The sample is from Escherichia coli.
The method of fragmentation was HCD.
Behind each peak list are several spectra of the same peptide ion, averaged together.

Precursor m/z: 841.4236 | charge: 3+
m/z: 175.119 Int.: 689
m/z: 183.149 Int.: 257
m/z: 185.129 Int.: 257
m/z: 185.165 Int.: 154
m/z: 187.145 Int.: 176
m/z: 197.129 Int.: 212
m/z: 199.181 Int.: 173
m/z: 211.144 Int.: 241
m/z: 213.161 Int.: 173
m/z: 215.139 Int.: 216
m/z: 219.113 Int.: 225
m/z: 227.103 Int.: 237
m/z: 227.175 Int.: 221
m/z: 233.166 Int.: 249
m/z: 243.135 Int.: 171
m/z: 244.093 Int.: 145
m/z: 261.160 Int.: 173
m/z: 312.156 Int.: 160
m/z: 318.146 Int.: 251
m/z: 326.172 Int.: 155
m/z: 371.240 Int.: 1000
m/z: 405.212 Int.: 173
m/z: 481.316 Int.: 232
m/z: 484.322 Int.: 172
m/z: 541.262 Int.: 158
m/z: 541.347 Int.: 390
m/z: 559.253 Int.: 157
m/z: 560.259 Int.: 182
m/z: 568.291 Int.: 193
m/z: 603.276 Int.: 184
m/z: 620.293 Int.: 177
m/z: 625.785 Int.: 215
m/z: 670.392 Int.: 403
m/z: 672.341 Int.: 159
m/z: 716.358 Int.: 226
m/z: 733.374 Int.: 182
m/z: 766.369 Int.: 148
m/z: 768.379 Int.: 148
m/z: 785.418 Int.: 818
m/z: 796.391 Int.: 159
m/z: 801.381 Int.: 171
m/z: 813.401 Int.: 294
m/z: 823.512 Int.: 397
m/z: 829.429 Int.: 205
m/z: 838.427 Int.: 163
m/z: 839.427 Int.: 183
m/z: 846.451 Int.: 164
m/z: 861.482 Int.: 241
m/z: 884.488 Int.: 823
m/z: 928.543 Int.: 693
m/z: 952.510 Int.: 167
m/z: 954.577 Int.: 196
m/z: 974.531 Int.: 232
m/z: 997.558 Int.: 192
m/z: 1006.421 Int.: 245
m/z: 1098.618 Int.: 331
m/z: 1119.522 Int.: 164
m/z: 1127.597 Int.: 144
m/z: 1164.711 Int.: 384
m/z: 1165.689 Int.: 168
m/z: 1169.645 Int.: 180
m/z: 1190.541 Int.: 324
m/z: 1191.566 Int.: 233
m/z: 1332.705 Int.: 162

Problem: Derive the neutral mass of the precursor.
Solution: The neutral mass is 2521.249 Da, from (m/z − 1.00728) × 3.

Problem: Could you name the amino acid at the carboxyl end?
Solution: R, arginine.

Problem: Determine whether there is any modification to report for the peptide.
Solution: Yes, the peptide has oxidation on G5.

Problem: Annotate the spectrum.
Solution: y1 (175.119), a2 (233.166), b2 (261.160), y3 (371.240), y4 (484.322), y5 (541.347), y6 (670.392), y20^3 (716.358), y7-NH3 (768.379), y7 (785.418), y8 (884.488), y9 (997.558), b9 (1006.421), y10 (1098.618), b10 (1119.522), y11 (1169.645), b11 (1190.541), y12 (1332.705)

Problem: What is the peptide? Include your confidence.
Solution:
- LFDWG(+15.99)GAENLAYATLVDEGIPVR: 0.99